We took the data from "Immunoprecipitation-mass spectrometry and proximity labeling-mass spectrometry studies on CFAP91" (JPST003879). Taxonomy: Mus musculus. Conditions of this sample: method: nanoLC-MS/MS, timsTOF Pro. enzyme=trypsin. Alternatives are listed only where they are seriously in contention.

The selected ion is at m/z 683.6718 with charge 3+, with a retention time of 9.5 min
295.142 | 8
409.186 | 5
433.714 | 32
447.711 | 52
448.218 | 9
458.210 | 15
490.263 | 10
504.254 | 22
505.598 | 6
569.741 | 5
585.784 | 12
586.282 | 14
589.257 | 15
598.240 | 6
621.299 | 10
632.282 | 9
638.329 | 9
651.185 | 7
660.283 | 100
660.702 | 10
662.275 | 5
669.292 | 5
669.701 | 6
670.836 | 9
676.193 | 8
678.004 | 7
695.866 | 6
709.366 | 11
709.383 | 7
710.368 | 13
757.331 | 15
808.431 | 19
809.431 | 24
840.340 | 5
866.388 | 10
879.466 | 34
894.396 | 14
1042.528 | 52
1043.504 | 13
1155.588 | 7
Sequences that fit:
  (cam)-REDMAPHIYAVAQTAYR 60%
  RED(cam)MAPHIYAVAQTAYR 5%
Localization is not certain.
Labelled peaks, taking the likeliest candidate:
621.299: b10^2
632.282: a5
638.329: y5
660.283: b5
670.836: b11^2
678.004: p-17^3
709.366: y6
757.331: b6
808.431: y7
879.466: y8
894.396: b7
1042.528: y9